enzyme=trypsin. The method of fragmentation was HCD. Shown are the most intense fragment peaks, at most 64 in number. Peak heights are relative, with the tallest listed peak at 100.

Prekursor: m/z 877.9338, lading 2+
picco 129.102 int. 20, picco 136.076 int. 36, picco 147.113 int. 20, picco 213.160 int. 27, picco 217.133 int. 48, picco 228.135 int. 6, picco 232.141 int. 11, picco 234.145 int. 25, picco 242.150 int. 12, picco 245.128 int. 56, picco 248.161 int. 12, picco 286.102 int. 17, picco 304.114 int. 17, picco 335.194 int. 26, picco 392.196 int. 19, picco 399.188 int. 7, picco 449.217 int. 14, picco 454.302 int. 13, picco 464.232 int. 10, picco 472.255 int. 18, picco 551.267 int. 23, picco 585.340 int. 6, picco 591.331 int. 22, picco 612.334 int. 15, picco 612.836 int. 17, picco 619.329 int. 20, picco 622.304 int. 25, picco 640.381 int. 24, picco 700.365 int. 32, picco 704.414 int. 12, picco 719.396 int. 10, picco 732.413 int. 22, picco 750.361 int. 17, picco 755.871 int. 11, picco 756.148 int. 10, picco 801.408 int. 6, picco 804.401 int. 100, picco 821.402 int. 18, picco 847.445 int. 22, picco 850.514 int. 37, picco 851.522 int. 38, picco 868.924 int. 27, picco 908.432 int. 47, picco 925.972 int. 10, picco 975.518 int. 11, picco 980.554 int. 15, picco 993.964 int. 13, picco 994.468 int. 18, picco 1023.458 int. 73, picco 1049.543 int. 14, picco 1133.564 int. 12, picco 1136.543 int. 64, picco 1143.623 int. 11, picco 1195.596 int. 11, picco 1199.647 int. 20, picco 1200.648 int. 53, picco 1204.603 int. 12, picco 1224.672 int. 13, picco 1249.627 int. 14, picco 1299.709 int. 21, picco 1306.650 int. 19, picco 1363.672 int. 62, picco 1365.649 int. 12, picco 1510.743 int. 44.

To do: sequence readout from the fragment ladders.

Precursor (2+) at m/z 877.9338: neutral mass 1753.853 Da.

Beginning at water plus a proton (19.018), read the y ions from the C-terminus:
y1 147.113: +128.095 = K
y2 234.145: +87.032 = S
y3 335.194: +101.049 = T
y4 464.232: +129.038 = E
y5 551.267: +87.035 = S
y6 622.304: +71.037 = A
y7 750.361: +128.057 = Q
y8 821.402: +71.041 = A
y9 908.432: +87.030 = S
y10 1023.458: +115.026 = D
y11 1136.543: +113.085 = L/I
y12 1249.627: +113.084 = L/I
y13 1306.650: +57.023 = G
y14 1363.672: +57.022 = G
y15 1510.743: +147.071 = F
Last y ion to MH+: 244.12 = perhaps F + P, or L/I + M (order unknown)

b series from the N-terminal end, starting value H+ (1.007):
b2 245.128: +244.121 = perhaps F + P, or L/I + M (order unknown)
b3 392.196: +147.068 = F
b4 449.217: +57.021 = G
b6 619.329: +170.112 = perhaps A + V, or G + L/I (order unknown)
b7 732.413: +113.084 = L/I
b8 847.445: +115.032 = D
b? 1133.564: +286.119 = residues not identified by this step
b? 1204.603: +71.039 = A

What the steps support is {244.121}FGGLLDSAQASETSK; they leave the rest open. I and L are not distinguished.

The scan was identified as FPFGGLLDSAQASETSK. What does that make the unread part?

Gap 244.121 -> FP (244.121)
Whole peptide: calculated 1753.852 Da, measured 1753.853.

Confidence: 99%
Identified fragments:
- y1-H2O, 129.102
- y1, 147.113
- a2, 217.133
- internal GGL, 228.135
- y2, 234.145
- b2, 245.128
- y3, 335.194
- b3, 392.196
- b4, 449.217
- y4, 464.232
- internal PFGGL, 472.255
- y5, 551.267
- internal PFGGLL, 585.340
- a6, 591.331
- b6, 619.329
- y6, 622.304
- a7, 704.414
- b7, 732.413
- y7, 750.361
- y15^2+, 755.871
- y16^2+, 804.401
- y8, 821.402
- b8, 847.445
- precursor-H2O^2+, 868.924
- y9, 908.432
- y10, 1023.458
- b11, 1133.564
- y11, 1136.543
- b12, 1204.603
- y12, 1249.627
- y13, 1306.650
- y14, 1363.672
- y15, 1510.743